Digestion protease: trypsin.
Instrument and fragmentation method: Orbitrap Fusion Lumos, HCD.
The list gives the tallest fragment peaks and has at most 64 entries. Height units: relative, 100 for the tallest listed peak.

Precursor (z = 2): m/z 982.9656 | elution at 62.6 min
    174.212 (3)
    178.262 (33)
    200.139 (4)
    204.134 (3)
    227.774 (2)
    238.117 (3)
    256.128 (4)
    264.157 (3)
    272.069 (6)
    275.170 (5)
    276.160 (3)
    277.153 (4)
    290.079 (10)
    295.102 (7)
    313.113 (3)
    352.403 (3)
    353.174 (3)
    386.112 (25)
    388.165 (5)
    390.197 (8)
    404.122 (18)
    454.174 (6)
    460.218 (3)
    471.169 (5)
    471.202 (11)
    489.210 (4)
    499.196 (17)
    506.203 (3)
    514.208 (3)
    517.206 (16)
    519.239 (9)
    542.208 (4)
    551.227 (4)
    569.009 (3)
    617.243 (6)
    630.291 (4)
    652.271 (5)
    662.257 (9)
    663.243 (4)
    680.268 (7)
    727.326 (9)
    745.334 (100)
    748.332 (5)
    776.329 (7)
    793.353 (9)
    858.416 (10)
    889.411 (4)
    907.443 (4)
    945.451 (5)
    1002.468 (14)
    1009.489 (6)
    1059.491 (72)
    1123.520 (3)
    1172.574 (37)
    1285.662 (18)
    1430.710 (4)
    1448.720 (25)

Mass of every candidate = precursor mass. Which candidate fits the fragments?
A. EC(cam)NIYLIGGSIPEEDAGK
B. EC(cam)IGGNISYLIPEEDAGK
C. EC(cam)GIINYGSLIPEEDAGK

A fits best. Match counts for b and y ions: 17 for A, 9 for B and 7 for C.

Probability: 0.99
Labelled peaks: 204.13 = y2; 272.07 = b2-H2O; 275.17 = y3; 277.15 = int IY; 290.08 = b2; 386.11 = b3-H2O; 388.17 = int C(cam)NI; 390.20 = y4; 404.12 = b3; 471.17 = int PEED; 489.21 = a4; 499.20 = b4-H2O; 517.21 = b4; 519.24 = y5; 542.21 = int PEEDA; 551.23 = int C(cam)NIY; 652.27 = a5; 662.26 = b5-H2O; 663.24 = b5-NH3; 680.27 = b5; 727.33 = y7-H2O; 745.33 = y7; 776.33 = b6-NH3; 793.35 = b6; 858.42 = y8; 889.41 = b7-NH3; 945.45 = y9; 1002.47 = y10; 1059.49 = y11; 1172.57 = y12; 1285.66 = y13; 1430.71 = y14-H2O; 1448.72 = y14